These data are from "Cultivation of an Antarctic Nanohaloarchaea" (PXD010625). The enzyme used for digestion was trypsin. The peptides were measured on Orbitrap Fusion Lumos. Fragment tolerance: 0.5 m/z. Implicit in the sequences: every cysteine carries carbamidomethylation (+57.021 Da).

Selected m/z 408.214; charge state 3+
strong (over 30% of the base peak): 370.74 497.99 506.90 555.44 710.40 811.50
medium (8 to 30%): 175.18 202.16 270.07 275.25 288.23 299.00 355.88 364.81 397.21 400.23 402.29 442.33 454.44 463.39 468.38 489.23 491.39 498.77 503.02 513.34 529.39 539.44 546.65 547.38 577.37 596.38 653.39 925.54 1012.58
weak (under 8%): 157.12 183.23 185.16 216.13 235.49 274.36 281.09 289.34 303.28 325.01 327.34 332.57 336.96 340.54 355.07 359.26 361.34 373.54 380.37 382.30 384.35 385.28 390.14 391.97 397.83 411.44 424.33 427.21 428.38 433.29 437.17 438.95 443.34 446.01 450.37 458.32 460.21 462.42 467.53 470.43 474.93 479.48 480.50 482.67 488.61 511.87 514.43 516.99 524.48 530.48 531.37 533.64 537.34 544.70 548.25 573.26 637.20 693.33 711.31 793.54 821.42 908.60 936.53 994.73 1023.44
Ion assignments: y1 at 175.18; y2 at 288.23; y3 at 402.29; y4 at 539.44; y5 at 596.38; y5 2+ at 299.00; y6 at 653.39; y6 2+ at 327.34; y7 at 710.40; y7 2+ at 355.88; y8 at 811.50; y9 at 925.54; y9 2+ at 463.39; y10 at 1012.58; y10 2+ at 506.90; y11 2+ at 555.44; y11 3+ at 370.74; b5 at 513.34; b9 at 821.42; b10 2+ at 468.38; y3-NH3 at 385.28; y9-H2O 2+ at 454.44; y10-H2O 2+ at 497.99; a2 at 183.23; b5 13C at 514.43; y7 13C at 711.31
Top candidate: IPSNTGGGHNLR (99%)
Calculated monoisotopic mass: 1221.6214 Da; Share of listed intensity explained: 55%